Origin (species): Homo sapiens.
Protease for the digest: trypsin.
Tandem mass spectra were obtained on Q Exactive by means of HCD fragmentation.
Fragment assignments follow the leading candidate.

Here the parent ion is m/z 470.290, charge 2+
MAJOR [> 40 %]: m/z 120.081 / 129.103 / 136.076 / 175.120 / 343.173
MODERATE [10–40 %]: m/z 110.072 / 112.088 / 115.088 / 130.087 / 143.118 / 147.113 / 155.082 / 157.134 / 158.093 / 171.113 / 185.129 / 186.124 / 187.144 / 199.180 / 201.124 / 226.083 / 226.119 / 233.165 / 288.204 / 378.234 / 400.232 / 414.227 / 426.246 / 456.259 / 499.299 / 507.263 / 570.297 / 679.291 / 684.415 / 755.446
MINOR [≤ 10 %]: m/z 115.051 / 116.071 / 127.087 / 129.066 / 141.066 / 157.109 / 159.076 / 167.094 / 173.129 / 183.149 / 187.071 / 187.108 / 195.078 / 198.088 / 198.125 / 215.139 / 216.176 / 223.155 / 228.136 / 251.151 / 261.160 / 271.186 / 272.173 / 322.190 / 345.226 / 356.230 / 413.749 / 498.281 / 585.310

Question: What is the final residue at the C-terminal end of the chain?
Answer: Arginine, R.

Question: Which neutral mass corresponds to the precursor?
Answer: 938.565 Da; that is (m/z − 1.00728) times 2.

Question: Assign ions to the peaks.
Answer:
imm R-NH3 112.088
y1-H2O 157.109
a2 157.134
y1-NH3 158.093
y1 175.120
b2 185.129
internal AGKV 356.230
y7²⁺ 378.234
y3 400.232
y8²⁺ 413.749
y4 499.299
y6 684.415
y7 755.446

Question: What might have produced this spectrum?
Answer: LAAGKVPQR
How sure: 0.99

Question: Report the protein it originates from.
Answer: Plectin (PLEC, Q15149), residues 563 to 571.

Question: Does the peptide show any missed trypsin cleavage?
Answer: 1: after K5.

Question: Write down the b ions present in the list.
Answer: b2.